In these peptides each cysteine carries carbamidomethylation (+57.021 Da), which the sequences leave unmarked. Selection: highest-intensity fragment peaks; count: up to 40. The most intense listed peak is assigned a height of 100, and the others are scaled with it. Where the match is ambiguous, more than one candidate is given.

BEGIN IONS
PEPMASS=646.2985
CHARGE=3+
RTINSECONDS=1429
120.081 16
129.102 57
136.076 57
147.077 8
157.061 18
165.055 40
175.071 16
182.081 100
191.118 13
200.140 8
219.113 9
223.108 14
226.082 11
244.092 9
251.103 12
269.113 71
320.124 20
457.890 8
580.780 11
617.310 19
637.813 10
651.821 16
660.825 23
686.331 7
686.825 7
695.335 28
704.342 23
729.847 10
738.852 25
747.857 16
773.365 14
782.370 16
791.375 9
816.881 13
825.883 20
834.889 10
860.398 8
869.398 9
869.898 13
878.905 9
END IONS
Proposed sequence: FAKPRNQGGYGGSSSSSSY (90%)
Modifications: none
Chemical formula: C82H121N25O30
Theoretical neutral mass: 1935.8711 Da
Backbone bonds with an ion: 8 of 18
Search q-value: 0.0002
Neutral mass: 1935.874 Da
Annotation: {"182.08": "y1 +Y", "269.11": "y2 +S", "219.11": "b2 +FA", "617.31": "b12++", "660.83": "b13++ +S", "704.34": "b14++ +S", "747.86": "b15++ +S", "791.38": "b16++ +S", "834.89": "b17++ +S", "251.10": "y2-H2O", "651.82": "b13-H2O++", "695.34": "b14-H2O++", "738.85": "b15-H2O++", "782.37": "b16-H2O++", "825.88": "b17-H2O++", "869.40": "b18-H2O++", "869.90": "b18-NH3++", "191.12": "a2", "147.08": "SS-CO internal", "157.06": "SS-H2O internal", "175.07": "SS internal", "200.14": "AK internal", "120.08": "Imm-F", "136.08": "Imm-Y"}

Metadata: Organism(s): Homo sapiens. Cleaved with chymotrypsin. The instrument in this experiment was Q Exactive; ions were fragmented by HCD.